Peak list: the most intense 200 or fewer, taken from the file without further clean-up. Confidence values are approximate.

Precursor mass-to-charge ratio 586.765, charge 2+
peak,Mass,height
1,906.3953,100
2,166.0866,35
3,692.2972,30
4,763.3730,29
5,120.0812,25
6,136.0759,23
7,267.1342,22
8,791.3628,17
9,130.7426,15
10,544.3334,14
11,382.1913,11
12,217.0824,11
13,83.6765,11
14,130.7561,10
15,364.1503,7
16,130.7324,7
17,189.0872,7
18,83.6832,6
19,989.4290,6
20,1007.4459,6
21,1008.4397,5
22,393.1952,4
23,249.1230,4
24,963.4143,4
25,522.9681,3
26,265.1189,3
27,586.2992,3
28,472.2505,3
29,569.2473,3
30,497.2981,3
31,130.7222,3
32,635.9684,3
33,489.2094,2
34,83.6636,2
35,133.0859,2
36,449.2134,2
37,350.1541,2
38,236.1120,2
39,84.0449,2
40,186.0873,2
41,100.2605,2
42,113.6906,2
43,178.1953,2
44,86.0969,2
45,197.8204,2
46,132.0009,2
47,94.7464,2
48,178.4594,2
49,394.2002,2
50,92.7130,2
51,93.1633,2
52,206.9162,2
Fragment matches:
166.0866: y1 +F
267.1342: y2 +T
449.2134: b3 +YER
692.2972: b5 +EN
791.3628: b6 +V
906.3953: b7 +D
1007.4459: b8 +T
249.1230: y2-H2O
364.1503: y3-H2O
989.4290: b8-H2O
265.1189: a2
763.3730: a6
189.0872: int DT-CO
217.0824: int DT
84.0449: E-H2O immonium
120.0812: F immonium
136.0759: Y immonium
Sequences that fit: {"YERENVDTF": "99%"}
Mods: none
Calculated monoisotopic mass: 1171.5146 Da
Matched intensity: 70%
Bonds covered: 5 of 8
Protein match: Serine/threonine-protein kinase PRP4 homolog (PRP4K, Q13523)
Organism: Homo sapiens
Measured neutral mass: 1171.515 Da

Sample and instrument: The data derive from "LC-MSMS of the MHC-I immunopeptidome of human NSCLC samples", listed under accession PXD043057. organism=Homo sapiens. Experimental condition: material: lung tumor tissue; clinical group: non-small cell lung carcinoma; extract: MHC class I immunoprecipitation (W6/32), eluted peptides. Digestion protocol: none (no protease). Run on orbitrap.